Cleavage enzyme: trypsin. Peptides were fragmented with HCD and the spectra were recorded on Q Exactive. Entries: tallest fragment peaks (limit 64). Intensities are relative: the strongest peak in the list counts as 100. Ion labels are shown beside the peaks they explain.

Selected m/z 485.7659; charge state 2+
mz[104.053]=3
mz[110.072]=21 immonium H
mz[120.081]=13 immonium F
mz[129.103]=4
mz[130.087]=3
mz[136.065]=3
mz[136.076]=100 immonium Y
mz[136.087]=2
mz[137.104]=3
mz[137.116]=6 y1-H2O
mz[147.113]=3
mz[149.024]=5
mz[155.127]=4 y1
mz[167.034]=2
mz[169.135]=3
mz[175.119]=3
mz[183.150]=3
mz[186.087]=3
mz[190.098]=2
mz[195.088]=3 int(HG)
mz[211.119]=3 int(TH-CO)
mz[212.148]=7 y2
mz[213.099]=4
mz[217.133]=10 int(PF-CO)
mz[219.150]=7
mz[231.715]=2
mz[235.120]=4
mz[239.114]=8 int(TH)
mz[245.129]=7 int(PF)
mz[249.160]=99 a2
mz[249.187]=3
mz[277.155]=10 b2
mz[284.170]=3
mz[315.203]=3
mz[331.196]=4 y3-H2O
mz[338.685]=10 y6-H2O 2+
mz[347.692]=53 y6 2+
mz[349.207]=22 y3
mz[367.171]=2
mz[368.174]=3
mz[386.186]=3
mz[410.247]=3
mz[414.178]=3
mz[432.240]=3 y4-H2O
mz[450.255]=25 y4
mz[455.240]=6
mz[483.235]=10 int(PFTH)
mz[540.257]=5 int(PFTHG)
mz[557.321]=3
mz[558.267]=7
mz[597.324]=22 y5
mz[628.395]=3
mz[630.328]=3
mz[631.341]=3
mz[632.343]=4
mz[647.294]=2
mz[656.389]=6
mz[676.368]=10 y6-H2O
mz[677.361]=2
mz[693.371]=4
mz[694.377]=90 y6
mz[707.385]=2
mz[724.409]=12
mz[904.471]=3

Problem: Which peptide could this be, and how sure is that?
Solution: YIPFTHGK(+8)
Est. probability: 99%